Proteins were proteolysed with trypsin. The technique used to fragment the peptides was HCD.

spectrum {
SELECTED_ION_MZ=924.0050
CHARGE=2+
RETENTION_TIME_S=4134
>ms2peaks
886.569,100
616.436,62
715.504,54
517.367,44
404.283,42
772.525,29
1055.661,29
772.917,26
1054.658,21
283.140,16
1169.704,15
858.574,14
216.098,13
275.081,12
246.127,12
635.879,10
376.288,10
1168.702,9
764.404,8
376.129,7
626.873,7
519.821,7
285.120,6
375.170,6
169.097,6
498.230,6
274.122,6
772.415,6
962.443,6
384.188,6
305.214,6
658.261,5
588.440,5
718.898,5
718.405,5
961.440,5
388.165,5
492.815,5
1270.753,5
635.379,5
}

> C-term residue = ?
Alanine (A).

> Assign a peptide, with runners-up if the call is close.
#1 [TMTpro]-VIVVGNPANTNC[Carbamidomethyl]LTA - 0.99

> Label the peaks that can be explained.
169.10 is internal PA, 216.10 is internal NT, 246.13 is internal C[Carbamidomethyl]L-CO, 274.12 is internal C[Carbamidomethyl]L, 275.08 is internal NC[Carbamidomethyl], 283.14 is internal NPA, 305.21 is tag ion, 375.17 is internal C[Carbamidomethyl]LT, 376.13 is internal TNC[Carbamidomethyl], 376.29 is a1, 384.19 is internal PANT, 388.17 is internal NC[Carbamidomethyl]L, 404.28 is b1, 498.23 is internal PANTN, 517.37 is b2, 588.44 is a3, 616.44 is b3, 658.26 is internal PANTNC[Carbamidomethyl], 715.50 is b4, 772.53 is b5, 858.57 is a6, 886.57 is b6, 961.44 is y9, 962.44 is y9 13C, 1054.66 is b8, 1168.70 is b9

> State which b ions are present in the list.
b1, b2, b3, b4, b5, b6, b8 and b9.

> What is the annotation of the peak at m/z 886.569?
m/z 886.569, ion b6, the first 6 residues (VIVVGN), charge 1+.

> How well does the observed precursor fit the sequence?
We calculate m/z 924.0044, so the error is +0.6 ppm.